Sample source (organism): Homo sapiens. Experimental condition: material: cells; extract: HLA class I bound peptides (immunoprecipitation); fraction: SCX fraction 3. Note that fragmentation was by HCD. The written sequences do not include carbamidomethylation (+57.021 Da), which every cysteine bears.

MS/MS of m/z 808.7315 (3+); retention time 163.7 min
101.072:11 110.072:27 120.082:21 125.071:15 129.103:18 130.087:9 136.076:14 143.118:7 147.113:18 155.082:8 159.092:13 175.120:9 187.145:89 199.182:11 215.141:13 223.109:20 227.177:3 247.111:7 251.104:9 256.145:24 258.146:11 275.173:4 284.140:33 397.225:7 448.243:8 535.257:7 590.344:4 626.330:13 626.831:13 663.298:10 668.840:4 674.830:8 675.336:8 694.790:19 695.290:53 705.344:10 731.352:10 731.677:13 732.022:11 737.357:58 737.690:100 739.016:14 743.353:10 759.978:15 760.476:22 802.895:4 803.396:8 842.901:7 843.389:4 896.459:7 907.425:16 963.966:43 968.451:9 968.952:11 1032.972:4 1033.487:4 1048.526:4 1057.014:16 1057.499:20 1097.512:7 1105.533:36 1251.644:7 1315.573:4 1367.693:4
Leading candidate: TIPWLENRVPENTMHAMQ(deam)QK, probability 90% / TIPWLENRVPENTMHAMQQ(deam)K, probability 5%
The doubt is over which residue is modified.
Calculated monoisotopic mass: 2423.1726 Da; Precursor mass error: +0.0 ppm; Backbone bonds with an ion: 10 of 19; Precursor neutral mass: 2423.173 Da
Peak annotations for the first candidate:
| m/z | ion |
|---|---|
| 101.072 | Imm-Q |
| 110.072 | Imm-H |
| 129.103 | y1-H2O |
| 130.087 | y1-NH3 |
| 147.113 | y1 |
| 159.092 | Imm-W |
| 187.145 | a2 |
| 215.141 | b2 |
| 258.146 | y2-NH3 |
| 275.173 | y2 |
| 397.225 | internal IPW |
| 535.257 | y4 |
| 737.357 | y18^3+ |
| 737.690 | y18^3+ isotope |
| 743.353 | y6 |
| 842.901 | y14^2+ |
| 907.425 | y15^2+ |
| 963.966 | y16^2+ |
| 1057.014 | y17^2+ |
| 1105.533 | y18^2+ |
| 1315.573 | y11 |